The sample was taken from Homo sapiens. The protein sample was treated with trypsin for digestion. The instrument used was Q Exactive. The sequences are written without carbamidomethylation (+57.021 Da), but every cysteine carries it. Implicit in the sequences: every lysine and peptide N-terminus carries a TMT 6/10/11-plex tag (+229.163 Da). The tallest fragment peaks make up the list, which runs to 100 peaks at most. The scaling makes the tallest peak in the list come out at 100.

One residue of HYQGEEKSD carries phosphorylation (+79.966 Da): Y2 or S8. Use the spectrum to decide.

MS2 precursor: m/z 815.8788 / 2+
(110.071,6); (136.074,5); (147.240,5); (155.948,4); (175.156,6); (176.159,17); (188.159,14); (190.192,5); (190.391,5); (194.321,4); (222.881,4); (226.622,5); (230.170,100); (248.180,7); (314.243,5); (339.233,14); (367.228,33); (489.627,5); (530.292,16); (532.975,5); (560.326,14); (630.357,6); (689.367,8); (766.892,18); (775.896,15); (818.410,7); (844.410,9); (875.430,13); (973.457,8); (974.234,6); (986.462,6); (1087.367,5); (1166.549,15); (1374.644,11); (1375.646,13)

Modification at S8 explains b2 at 530.292, b5 at 844.410 and b6 at 973.457; modification at Y2 does not. The site turns out to be S8: HYQGEEKS[Phospho]D.

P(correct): 0.99
Ion assignments:
- 110.071: immonium H
- 136.074: immonium Y
- 230.170: cleaved tag
- 339.233: a1
- 367.228: b1
- 530.292: b2
- 560.326: y3-H3PO4
- 630.357: a3
- 689.367: y4-H3PO4
- 766.892: precursor-H3PO4²⁺
- 818.410: y5-H3PO4
- 844.410: b5
- 875.430: y6-H3PO4
- 973.457: b6
- 1166.549: y8-H3PO4